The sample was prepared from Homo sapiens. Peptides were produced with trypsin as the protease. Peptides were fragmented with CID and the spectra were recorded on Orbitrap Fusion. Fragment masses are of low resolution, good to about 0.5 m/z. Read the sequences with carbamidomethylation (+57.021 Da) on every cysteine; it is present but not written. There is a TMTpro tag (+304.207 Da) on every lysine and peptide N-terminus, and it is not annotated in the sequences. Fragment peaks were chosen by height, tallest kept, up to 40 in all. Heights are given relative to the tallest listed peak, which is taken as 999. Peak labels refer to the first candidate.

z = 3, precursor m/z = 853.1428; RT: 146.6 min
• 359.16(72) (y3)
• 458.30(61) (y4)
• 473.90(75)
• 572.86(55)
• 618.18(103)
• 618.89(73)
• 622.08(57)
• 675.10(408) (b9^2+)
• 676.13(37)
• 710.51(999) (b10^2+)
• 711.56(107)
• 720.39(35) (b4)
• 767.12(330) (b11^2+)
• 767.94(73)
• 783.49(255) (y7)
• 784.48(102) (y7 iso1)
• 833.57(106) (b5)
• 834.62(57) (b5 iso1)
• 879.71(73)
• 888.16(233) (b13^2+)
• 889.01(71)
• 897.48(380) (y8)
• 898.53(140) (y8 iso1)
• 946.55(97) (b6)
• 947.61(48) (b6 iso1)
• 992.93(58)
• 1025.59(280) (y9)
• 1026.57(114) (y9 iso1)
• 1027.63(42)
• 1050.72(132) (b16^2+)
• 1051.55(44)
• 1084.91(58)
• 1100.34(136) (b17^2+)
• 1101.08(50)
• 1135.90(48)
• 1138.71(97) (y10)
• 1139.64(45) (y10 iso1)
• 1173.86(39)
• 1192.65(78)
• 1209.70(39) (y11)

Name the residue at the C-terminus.
That is arginine (R).

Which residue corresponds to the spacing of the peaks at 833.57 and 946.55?
The distance between the peaks is 112.98, which fits the residue mass of leucine or isoleucine (L/I), 113.08.

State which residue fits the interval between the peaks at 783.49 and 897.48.
Taking the difference yields 113.99, in agreement with asparagine (N), residue mass 114.04.

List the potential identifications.
ACIAIICELALQNPEVVALR, 99%

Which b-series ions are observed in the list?
b4, b5, b6, b9, b10, b11, b13, b16 and b17.

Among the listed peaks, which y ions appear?
y3, y4, y7, y8, y9, y10 and y11.

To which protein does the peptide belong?
Rapamycin-insensitive companion of mTOR (RICTOR, Q6R327), residues 186 to 205.

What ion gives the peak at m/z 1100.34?
Assignment for m/z 1100.34: b17^2+, i.e. the first 17 residues (ACIAIICELALQNPEVV), charge 2+.